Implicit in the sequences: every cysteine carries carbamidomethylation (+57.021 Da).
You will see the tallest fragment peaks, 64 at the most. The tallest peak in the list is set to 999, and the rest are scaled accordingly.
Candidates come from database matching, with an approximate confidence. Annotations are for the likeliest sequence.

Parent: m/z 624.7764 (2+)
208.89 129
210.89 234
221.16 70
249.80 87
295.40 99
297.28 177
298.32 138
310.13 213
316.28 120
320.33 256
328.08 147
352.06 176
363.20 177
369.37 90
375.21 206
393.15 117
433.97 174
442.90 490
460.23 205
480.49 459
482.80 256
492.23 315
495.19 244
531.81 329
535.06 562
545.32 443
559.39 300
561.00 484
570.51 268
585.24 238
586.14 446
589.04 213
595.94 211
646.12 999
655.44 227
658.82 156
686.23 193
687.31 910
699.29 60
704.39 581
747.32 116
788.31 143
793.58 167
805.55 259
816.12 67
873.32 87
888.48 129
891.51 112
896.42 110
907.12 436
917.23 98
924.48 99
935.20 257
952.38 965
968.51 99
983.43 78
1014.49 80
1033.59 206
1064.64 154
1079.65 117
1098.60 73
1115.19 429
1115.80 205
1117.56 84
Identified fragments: 297.28 -> y2, 545.32 -> y4, 646.12 -> y5, 907.12 -> y7, 704.39 -> b6, 805.55 -> b7, 952.38 -> b8, 585.24 -> b5-H2O, 686.23 -> b6-H2O, 687.31 -> b6-NH3, 788.31 -> b7-NH3, 1098.60 -> b9-NH3
Likeliest peptide: LVENFTTM[Oxidation]YD
Confidence in the match: firm, 99%
Modifications: oxidation on M8 | Formula: C55H81N11O20S | Mass error: +0.2 ppm | Bonds covered: 5 of 9 | Protein: Large ribosomal subunit protein uL1 (rplA, Q06797) | Species: Bacillus subtilis | Measured neutral mass: 1247.538 Da

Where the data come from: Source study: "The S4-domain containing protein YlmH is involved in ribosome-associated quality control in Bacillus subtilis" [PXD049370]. The sample comes from Bacillus subtilis subsp. subtilis str. 168. Recorded for this sample: strain: 168; material: cells; medium: LB; extract: anti-FLAG affinity pull-down, in-gel tryptic digest. Digestion was done with trypsin. Instrument = Q Exactive Plus. Fragment masses are of low resolution, good to about 0.5 m/z.